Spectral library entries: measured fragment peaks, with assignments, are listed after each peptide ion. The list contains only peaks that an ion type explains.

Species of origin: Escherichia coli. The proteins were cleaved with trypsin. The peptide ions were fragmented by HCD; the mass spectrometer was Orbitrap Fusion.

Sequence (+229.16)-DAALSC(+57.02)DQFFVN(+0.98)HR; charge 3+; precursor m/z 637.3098
(110.071 m/z, 5) = Imm-H
(120.081 m/z, 22) = Imm-F
(133.043 m/z, 11) = Imm-C(cam)
(175.119 m/z, 23) = y1
(244.092 m/z, 5) = internal DQ
(248.069 m/z, 7) = internal SC(+57.02)
(276.064 m/z, 9) = internal C(+57.02)D
(294.167 m/z, 6) = y2-H2O
(295.151 m/z, 4) = y2-NH3
(312.177 m/z, 100) = y2
(345.203 m/z, 8) = b1
(363.096 m/z, 8) = internal SC(+57.02)D
(416.240 m/z, 17) = b2
(427.204 m/z, 9) = y3
(459.282 m/z, 7) = a3
(487.277 m/z, 82) = b3
(526.272 m/z, 13) = y4
(600.361 m/z, 61) = b4
(669.382 m/z, 17) = b5-H2O
(673.340 m/z, 30) = y5
(687.392 m/z, 29) = b5
(819.426 m/z, 5) = a6
(820.408 m/z, 23) = y6
(847.422 m/z, 5) = b6
(931.439 m/z, 11) = y7-NH3
(948.465 m/z, 6) = y7
(962.448 m/z, 24) = b7
(1063.493 m/z, 6) = y8
(1090.505 m/z, 11) = b8
Posterior probability: 0.99

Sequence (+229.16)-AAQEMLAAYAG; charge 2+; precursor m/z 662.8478
(136.076 m/z, 98) = Imm-Y
(372.250 m/z, 10) = b2
(500.309 m/z, 16) = b3
(629.351 m/z, 100) = b4
(760.391 m/z, 93) = b5
(873.475 m/z, 22) = b6
(944.511 m/z, 21) = b7
(1015.549 m/z, 14) = b8
Posterior probability: 0.99

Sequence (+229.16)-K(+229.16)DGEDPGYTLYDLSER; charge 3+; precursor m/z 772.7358
(136.075 m/z, 5) = Imm-Y
(175.119 m/z, 14) = y1
(351.737 m/z, 100) = b2^2+
(444.769 m/z, 8) = b4^2+
(502.283 m/z, 84) = b5^2+
(504.277 m/z, 27) = y4
(579.320 m/z, 9) = b7^2+
(619.304 m/z, 5) = y5
(660.851 m/z, 6) = b8^2+
(661.352 m/z, 7) = b8^2+ 13C
(702.369 m/z, 5) = b9-H2O^2+
(702.467 m/z, 7) = b2
(702.871 m/z, 6) = b9-H2O^2+ 13C
(711.375 m/z, 5) = b9^2+
(711.877 m/z, 7) = b9^2+ 13C
(767.065 m/z, 5) = prec-NH3^3+
(782.367 m/z, 7) = y6
(895.451 m/z, 6) = y7
(996.498 m/z, 7) = y8
(1003.557 m/z, 7) = b5
(1296.626 m/z, 4) = y11-NH3
(1313.635 m/z, 34) = y11
(1314.638 m/z, 46) = y11 13C
(1614.725 m/z, 6) = y14
(1615.728 m/z, 11) = y14 13C
Posterior probability: 0.99

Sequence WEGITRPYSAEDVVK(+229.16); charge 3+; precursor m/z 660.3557
(159.092 m/z, 45) = Imm-W
(288.134 m/z, 12) = a2
(316.129 m/z, 12) = b2
(373.151 m/z, 7) = b3
(376.282 m/z, 65) = y1
(428.262 m/z, 5) = internal GITR
(475.350 m/z, 66) = y2
(574.419 m/z, 26) = y3
(689.445 m/z, 20) = y4
(726.357 m/z, 5) = b6-NH3
(747.415 m/z, 23) = y11^2+
(803.956 m/z, 7) = y12^2+
(818.488 m/z, 6) = y5
(823.462 m/z, 6) = y13-H2O^2+
(832.467 m/z, 100) = y13^2+
(887.983 m/z, 16) = y14-H2O^2+
(896.988 m/z, 48) = y14^2+
(1090.516 m/z, 25) = b9
(1236.672 m/z, 10) = y9
(1388.610 m/z, 7) = b12-NH3
(1405.637 m/z, 15) = b12
Posterior probability: 0.99

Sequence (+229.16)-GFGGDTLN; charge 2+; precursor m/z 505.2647
(133.061 m/z, 33) = y1
(229.118 m/z, 3) = y2-NH3
(246.145 m/z, 4) = y2
(287.198 m/z, 5) = b1
(406.271 m/z, 4) = a2
(434.266 m/z, 8) = b2
(491.287 m/z, 11) = b3
(548.309 m/z, 19) = b4
(663.335 m/z, 100) = b5
(736.388 m/z, 21) = a6
(746.372 m/z, 28) = b6-H2O
(764.382 m/z, 52) = b6
(849.471 m/z, 11) = a7
(877.466 m/z, 5) = b7
Posterior probability: 0.99